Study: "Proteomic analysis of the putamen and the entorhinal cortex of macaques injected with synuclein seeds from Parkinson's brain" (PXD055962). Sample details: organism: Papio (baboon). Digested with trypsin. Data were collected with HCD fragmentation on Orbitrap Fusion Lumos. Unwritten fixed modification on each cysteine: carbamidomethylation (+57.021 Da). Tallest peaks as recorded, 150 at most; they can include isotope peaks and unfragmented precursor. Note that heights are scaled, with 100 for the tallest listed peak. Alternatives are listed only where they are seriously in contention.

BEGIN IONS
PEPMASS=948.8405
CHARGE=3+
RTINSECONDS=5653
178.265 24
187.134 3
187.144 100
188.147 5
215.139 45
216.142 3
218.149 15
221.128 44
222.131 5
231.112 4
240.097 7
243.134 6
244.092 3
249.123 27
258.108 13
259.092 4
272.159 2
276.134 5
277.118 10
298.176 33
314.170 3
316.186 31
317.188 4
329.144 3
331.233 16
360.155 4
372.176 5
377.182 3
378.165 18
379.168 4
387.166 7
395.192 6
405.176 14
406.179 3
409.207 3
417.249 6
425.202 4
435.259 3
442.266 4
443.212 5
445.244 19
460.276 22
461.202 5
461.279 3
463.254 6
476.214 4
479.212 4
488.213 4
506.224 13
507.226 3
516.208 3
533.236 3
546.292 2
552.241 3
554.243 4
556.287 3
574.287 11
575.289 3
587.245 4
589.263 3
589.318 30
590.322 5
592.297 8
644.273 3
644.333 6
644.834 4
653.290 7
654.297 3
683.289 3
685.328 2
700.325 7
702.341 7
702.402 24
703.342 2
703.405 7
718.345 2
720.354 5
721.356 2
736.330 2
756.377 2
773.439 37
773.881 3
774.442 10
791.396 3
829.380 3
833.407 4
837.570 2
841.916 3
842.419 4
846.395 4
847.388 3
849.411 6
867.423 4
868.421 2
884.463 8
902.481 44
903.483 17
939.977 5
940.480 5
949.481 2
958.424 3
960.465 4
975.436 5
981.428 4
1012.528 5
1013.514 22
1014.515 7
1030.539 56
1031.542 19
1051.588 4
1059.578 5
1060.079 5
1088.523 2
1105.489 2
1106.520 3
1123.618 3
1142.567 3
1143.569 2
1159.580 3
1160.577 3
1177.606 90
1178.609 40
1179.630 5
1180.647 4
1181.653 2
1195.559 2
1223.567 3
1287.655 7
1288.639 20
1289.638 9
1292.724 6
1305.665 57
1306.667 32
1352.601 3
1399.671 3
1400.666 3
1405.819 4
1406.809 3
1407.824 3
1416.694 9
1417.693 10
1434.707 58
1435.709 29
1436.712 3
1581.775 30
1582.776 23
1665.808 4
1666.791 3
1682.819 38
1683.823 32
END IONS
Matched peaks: 215.139 = a2 | 216.142 = a2 isotope | 243.134 = b2 | 417.249 = y7-H2O++ | 1051.588 = y9 | 1059.578 = y19++ | 1060.079 = y19++ isotope | 1123.618 = y20++ | 1179.630 = y10 | 1292.724 = y11 | 1405.819 = y12
Rank 1: LEDQLQGGQLEEVILQAEHELILAR - 90%
Chemical formula: C124H206N34O42
Precursor mass error: -1.1 ppm
Intensity explained: 6%